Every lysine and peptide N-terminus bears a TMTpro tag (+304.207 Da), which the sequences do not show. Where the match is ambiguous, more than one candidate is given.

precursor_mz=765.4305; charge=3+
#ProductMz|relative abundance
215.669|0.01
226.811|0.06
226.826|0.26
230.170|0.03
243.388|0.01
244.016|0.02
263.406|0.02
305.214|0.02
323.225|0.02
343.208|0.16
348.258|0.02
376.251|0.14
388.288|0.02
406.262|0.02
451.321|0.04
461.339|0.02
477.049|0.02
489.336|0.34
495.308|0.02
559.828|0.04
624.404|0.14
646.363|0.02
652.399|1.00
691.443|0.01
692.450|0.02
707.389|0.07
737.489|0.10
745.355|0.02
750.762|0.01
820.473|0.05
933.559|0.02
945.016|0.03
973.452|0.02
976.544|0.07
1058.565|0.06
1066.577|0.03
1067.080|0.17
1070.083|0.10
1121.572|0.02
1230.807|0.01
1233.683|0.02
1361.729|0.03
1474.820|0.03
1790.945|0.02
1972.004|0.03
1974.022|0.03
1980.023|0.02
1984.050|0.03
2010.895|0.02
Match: TTAEIIQDEVKDAPR
Certainty: 99%
Not ruled out: none
Formula: C87[13C]14H170N22[15N]4O33; Monoisotopic mass: 2293.2775 Da; Bonds covered: 8 of 14; Stretches of unproven order: T2-E4, V10-D12, A13-R15
Peaks accounted for:
- 305.214: intact tag
- 343.208: y3
- 406.262: b1
- 495.308: y6++
- 559.828: y7++
- 707.389: b4
- 820.473: b5
- 933.559: b6
- 945.016: y14++
- 976.544: b12++
- 1233.683: y8
- 1361.729: y9
- 1474.820: y10

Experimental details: The digestion used trypsin. Spectra were acquired on Orbitrap Fusion Lumos.